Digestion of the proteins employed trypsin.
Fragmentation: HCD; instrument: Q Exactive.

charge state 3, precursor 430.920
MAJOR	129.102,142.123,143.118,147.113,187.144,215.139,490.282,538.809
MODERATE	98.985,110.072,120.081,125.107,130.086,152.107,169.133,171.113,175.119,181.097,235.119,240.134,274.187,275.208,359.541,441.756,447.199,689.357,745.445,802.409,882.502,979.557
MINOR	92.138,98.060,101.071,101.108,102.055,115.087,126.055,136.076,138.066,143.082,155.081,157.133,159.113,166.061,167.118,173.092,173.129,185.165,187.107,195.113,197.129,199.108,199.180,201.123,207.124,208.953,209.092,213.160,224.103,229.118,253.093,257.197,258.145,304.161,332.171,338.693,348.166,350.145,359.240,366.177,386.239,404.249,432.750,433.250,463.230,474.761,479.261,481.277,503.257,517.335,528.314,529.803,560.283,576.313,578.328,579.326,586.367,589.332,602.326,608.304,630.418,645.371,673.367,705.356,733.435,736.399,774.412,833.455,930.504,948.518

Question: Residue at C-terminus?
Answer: Lysine, symbol K.

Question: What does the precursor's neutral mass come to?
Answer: 1289.738 Da, found by subtracting 1.00728 from the m/z and multiplying the difference by 3.

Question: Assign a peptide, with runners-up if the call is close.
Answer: LTPPHDILEKK
Confidence in the match: high
Next best: none

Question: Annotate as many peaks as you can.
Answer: 147.113: y_1 | 275.208: y_2 | 404.249: y_3 | 517.335: y_4 | 630.418: y_5 | 745.445: y_6 | 882.502: y_7 | 441.756: y_7^2 | 979.557: y_8 | 490.282: y_8^2 | 538.809: y_9^2 | 359.541: y_9^3 | 589.332: y_10^2 | 215.139: b_2 | 774.412: b_7 | 129.102: y_1-H2O | 130.086: y_1-NH3 | 257.197: y_2-H2O | 386.239: y_3-H2O | 432.750: y_7-H2O^2 | 481.277: y_8-H2O^2 | 529.803: y_9-H2O^2 | 197.129: b_2-H2O | 187.144: a_2 | 167.118: internal PP-CO | 171.113: internal TP-CO | 181.097: internal TP-H2O | 195.113: internal PP | 199.108: internal TP | 201.123: internal DI-CO | 207.124: internal PH-CO | 229.118: internal DI | 235.119: internal PH | 240.134: internal EK-H2O | 253.093: internal HD | 258.145: internal EK | 332.171: internal PPH | 350.145: internal PHD | 366.177: internal HDI | 447.199: internal PPHD | 463.230: internal PHDI | 479.261: internal HDIL | 560.283: internal PPHDI | 576.313: internal PHDIL | 673.367: internal PPHDIL | 705.356: internal PHDILE | 101.108: imm K | 102.055: imm E | 110.072: imm H